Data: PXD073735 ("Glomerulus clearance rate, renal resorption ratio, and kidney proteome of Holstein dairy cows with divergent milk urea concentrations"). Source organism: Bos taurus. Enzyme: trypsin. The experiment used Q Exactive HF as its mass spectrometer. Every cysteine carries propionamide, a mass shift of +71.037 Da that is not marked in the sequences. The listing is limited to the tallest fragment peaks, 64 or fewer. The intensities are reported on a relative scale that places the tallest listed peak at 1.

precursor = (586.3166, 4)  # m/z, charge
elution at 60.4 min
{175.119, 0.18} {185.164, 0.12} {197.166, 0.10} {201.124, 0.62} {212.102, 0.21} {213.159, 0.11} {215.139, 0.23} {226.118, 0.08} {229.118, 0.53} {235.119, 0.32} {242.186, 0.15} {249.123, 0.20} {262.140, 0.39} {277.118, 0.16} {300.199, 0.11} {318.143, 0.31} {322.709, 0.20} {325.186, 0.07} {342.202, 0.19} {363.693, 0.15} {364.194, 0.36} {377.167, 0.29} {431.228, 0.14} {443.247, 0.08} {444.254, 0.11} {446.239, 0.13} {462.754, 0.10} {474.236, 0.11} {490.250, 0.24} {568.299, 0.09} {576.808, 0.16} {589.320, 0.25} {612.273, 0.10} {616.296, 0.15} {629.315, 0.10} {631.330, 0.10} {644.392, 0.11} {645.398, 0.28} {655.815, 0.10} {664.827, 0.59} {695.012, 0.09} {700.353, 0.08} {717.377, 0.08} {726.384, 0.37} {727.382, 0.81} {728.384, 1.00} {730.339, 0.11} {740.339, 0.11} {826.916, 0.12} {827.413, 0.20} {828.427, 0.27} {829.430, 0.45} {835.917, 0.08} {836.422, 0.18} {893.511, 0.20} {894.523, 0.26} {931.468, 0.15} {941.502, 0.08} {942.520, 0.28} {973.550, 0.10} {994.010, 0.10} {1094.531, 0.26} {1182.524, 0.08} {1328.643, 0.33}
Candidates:
* IKPGYLGTAIPHYDVQVIDDK - secure, 99%
Modified residues: none
Elemental formula: C108H168N26O32
Calculated mass: 2341.2318 Da
Precursor error: +2.3 ppm
Matched intensity: 31%
Backbone bonds with an ion: 11 of 20
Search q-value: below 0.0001
From protein: medium-chain acyl-CoA ligase (ACSM2B, A0AAA9T6J3)
Residues: 379-399
Taxon: Bos taurus
Labelled peaks: 262.140 = y2, 377.167 = y3, 490.250 = y4, 589.320 = y5, 717.377 = y6, 931.468 = y8, 1094.531 = y9, 616.296 = y10 2+, 1328.643 = y11, 664.827 = y11 2+, 835.917 = y15 2+, 242.186 = b2, 700.353 = y6-NH3, 655.815 = y11-H2O 2+, 826.916 = y15-H2O 2+, 827.413 = y15-NH3 2+, 318.143 = internal-PGY, 431.228 = internal-PGYL, 446.239 = internal-KPGY, 612.273 = internal-PHYDV, 740.339 = internal-PHYDVQ